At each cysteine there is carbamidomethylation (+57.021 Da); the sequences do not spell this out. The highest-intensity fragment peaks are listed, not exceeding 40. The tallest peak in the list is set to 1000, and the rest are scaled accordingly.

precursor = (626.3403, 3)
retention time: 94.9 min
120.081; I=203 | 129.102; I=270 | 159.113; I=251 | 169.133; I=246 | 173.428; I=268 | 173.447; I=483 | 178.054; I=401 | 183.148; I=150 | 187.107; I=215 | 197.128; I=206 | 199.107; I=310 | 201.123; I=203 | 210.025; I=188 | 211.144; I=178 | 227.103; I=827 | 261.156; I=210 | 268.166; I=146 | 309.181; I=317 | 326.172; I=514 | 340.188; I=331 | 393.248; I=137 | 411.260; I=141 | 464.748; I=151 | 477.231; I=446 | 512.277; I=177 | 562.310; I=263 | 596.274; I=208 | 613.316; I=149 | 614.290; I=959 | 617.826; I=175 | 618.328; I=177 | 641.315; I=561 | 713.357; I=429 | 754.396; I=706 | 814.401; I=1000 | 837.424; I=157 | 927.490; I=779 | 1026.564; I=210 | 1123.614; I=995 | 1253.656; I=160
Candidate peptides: {"LPEVSVEPVLTVHSENK": "confident"}
PTMs: none
Elemental formula: C83H137N21O28
Monoisotopic mass: 1875.9942 Da
Matched intensity: 79%
Bonds covered: 10 of 16
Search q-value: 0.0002
Source protein: Pinin (Pnn, O35691)
Residues: 545-561
Species: Mus musculus
Order not shown by the fragments: L1-P2, V4-E7, S14-E15, N16-K17
Assignments: y2 at 261.156 | y4 at 477.231 | y5 at 614.290 | y6 at 713.357 | y7 at 814.401 | y8 at 927.490 | y9 at 1026.564 | y10 at 1123.614 | y10++ at 562.310 | b2 at 211.144 | b3 at 340.188 | b7 at 754.396 | y1-H2O at 129.102 | y5-H2O at 596.274 | y11-H2O++ at 617.826 | a2 at 183.148 | internal VS-CO at 159.113 | internal PV-CO at 169.133 | internal VS at 187.107 | internal PV at 197.128 | internal PE-CO at 199.107 | internal TV at 201.123 | internal PE at 227.103 | internal PEV at 326.172 | internal PVLT at 411.260 | internal PEVSVE at 641.315 | y11-H2O++ iso1 at 618.328

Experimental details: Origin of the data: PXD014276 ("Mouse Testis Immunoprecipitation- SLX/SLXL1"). Species of origin: Mus musculus. The proteins had been digested by trypsin. Note that fragmentation was by HCD.